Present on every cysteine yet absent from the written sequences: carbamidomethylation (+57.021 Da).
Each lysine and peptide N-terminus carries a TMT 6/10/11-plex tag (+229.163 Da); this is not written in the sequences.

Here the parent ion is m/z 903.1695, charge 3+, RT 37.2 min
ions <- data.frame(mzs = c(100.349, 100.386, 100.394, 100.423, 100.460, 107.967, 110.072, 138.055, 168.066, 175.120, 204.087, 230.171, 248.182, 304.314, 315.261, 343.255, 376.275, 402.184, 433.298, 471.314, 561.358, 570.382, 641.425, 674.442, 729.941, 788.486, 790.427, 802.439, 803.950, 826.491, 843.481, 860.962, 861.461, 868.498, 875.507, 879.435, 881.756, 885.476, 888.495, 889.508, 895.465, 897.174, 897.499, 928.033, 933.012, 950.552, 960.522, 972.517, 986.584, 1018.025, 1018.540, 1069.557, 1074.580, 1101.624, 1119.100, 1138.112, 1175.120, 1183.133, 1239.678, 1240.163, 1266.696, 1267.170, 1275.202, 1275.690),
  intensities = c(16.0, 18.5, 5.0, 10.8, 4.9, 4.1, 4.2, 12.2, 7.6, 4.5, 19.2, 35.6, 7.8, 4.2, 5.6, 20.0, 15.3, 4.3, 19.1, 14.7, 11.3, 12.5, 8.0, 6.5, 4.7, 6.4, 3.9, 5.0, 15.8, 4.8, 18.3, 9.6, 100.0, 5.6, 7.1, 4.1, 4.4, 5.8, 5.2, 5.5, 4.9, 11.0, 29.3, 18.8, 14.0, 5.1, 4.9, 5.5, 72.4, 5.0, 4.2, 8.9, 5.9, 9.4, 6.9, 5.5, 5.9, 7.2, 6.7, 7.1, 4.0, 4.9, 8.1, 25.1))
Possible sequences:
  LQVASDENYKDPTNLQGK: 99%
Chemical formula: C110[13C]12H198N27[15N]3O38; Bond coverage: 14 of 17; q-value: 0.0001; Order taken from the database: S5-D6, N8-Y9, P12-T13
Identified fragments: 861.461: b11^2, 986.584: y7, 230.171: cleaved tag, 897.499: prec-17^3, 343.255: b1, 433.298: y2, 843.481: b6, 803.950: b10^2, 376.275: y1, 471.314: b2, 933.012: y12^2, 570.382: b3, 561.358: y3, 897.174: prec-18^3, 1101.624: y8, 1069.557: y15^2, 641.425: b4, 1183.133: y17^2, 1119.100: y16^2, 674.442: y4, 788.486: y5, 315.261: a1, 868.498: y11^2, 972.517: b7, 1138.112: b16^2, 960.522: b13^2, 729.941: y9^2

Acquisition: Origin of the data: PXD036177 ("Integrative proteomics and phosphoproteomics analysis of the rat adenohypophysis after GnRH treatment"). Organism: Rattus norvegicus. The sample: material: adenohypophysis; multiplexed conditions: negative control and GnRH (gonadorelin) treated. Protease used: trypsin. Instrument and fragmentation method: Q Exactive HF, HCD.